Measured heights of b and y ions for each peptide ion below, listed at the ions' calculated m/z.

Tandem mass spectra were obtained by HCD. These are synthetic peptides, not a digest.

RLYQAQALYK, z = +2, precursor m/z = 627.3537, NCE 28
147.113|31 y1+
310.176|53 y2+
316.679|5 b5++
380.709|18 b6++
416.227|30 b7++
423.260|10 y3+
433.256|2 b3+
472.769|4 b8++
494.297|7 y4+
554.301|2 b9++
561.314|8 b4+
622.356|3 y5+
632.352|7 b5+
760.410|18 b6+
831.447|59 b7+
944.531|100 b8+
984.515|2 y8+
1097.599|4 y9+
1107.595|44 b9+

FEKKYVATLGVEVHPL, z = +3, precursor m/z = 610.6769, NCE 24
132.102|35 y1+
229.155|54 y2+
277.118|24 b2+
347.200|6 y6++
366.214|6 y3+
398.224|6 b6++
432.253|8 y8++
433.742|13 b7++
465.282|11 y4+
482.777|4 y9++
484.266|16 b8++
518.295|8 y10++
540.808|43 b9++
569.319|14 b10++
594.325|24 y5+
618.853|6 b11++
683.374|9 b12++
693.393|14 y6+
732.909|4 b13++
750.414|100 y7+
777.456|9 y14++
795.440|7 b6+
801.438|25 b14++
863.499|19 y8+
866.477|11 b7+
964.546|9 y9+
967.525|9 b8+
1080.609|5 b9+

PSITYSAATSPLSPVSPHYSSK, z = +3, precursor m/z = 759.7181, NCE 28
147.113|14 y1+
185.092|24 b2+
234.145|9 y2+
298.176|44 b3+
321.177|14 y3+
403.196|5 y7++
484.240|11 y4+
501.256|66 y9++
544.772|46 y10++
562.287|8 b5+
621.299|11 y5+
649.319|7 b6+
649.841|40 y12++
693.357|18 y13++
718.352|29 y6+
720.356|11 b7+
791.393|16 b8+
805.384|41 y7+
814.918|8 y16++
858.434|14 y17++
892.441|8 b9+
897.457|9 b18++
904.452|17 y8+
939.965|11 y18++
979.473|23 b10+
990.489|9 y19++
1001.505|100 y9+
1088.537|46 y10+
1090.547|16 y21++
1201.621|12 y11+
1298.674|27 y12+
1385.706|8 y13+

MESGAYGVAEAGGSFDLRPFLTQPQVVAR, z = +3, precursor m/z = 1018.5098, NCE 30
175.119|6 y1+
261.090|19 b2+
348.122|7 b3+
405.144|3 b4+
476.181|12 b5+
639.244|4 b6+
669.404|6 y6+
696.266|5 b7+
706.412|5 y12++
762.954|62 y13++
795.334|6 b8+
820.468|2 y14++
866.371|2 b9+
894.002|4 y15++
898.510|7 y8+
937.518|3 y16++
966.029|7 y17++
994.539|42 y18++
1030.058|42 y19++
1094.579|39 y20++
1130.098|100 y21++
1179.632|20 y22++
1208.143|83 y23++
1255.716|6 y11+
1289.674|44 y24++
1325.193|7 y25++
1353.703|8 y26++
1397.220|16 y27++

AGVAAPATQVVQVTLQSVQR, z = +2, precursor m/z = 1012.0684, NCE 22
175.119|6 y1+
299.171|4 b4+
303.178|5 y2+
370.208|24 b5+
402.246|6 y3+
489.278|10 y4+
538.298|5 b7+
617.337|11 y5+
730.421|8 y6+
767.405|4 b9+
827.468|100 y15++
831.468|20 y7+
862.986|29 y16++
866.473|14 b10+
898.505|5 y17++
930.537|6 y8+
965.541|10 b11+
1058.595|17 y9+
1157.664|23 y10+
1192.668|10 b13+
1256.732|14 y11+
1384.791|8 y12+
1485.838|9 y13+
1534.859|5 b16+
1653.928|52 y15+
1724.965|6 y16+